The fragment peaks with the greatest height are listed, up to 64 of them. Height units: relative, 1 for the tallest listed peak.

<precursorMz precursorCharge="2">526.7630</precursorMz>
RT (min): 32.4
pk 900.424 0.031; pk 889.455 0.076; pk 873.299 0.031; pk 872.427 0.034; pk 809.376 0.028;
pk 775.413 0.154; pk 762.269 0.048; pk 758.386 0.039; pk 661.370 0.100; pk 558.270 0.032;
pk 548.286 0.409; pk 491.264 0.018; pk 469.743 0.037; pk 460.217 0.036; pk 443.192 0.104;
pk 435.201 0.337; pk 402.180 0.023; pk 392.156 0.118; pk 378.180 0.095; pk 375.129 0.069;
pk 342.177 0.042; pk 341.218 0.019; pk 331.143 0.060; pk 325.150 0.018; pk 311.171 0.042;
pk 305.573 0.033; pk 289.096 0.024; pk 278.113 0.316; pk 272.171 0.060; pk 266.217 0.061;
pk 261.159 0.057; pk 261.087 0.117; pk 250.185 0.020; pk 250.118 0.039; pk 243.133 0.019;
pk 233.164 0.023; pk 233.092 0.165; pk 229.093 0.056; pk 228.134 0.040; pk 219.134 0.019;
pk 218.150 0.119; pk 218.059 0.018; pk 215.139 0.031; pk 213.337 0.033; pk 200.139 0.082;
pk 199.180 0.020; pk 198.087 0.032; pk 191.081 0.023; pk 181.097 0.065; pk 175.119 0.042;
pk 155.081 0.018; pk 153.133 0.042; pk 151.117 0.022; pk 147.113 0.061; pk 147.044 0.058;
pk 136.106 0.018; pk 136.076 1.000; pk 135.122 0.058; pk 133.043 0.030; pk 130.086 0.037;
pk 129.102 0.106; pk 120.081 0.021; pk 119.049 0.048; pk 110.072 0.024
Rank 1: YNNILGC(+57.02)AK [99%]
Modified residues: carbamidomethylation on C7
Chemical formula: C45H73N13O14S
Monoisotopic mass: 1051.5121 Da
Mass error: -0.6 ppm
Share of listed intensity explained: 72%
Bond coverage: 8 of 8
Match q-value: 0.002
Source protein: Osteomodulin (Omd, O35103)
Protein positions: 56-64
Organism: Mus musculus
Specificity: one end was not made by the enzyme
Marked peaks: {"y1-H2O": 129.102, "y1-NH3": 130.086, "imm(C(cam))": 133.043, "imm(Y)": 136.076, "y1": 147.113, "y2-H2O": 200.139, "GC(+57.02) internal": 218.059, "y2": 218.150, "NI internal": 228.134, "NN internal": 229.093, "a2": 250.118, "b2-NH3": 261.087, "b2": 278.113, "GC(+57.02)A internal": 289.096, "LGC(+57.02) internal": 331.143, "NIL internal": 341.218, "NNI internal": 342.177, "b3-NH3": 375.129, "y3": 378.180, "b3": 392.156, "LGC(+57.02)A internal": 402.180, "y4": 435.201, "y5": 548.286, "y6": 661.370, "y7-NH3": 758.386, "y7": 775.413, "y8-NH3": 872.427, "y8": 889.455}

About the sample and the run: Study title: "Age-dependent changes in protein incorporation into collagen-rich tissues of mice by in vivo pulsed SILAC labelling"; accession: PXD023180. Organism(s): Mus musculus. Sample details: treatment: pulsed SILAC heavy lysine diet. Protein cleavage by trypsin. Spectra were acquired by HCD fragmentation.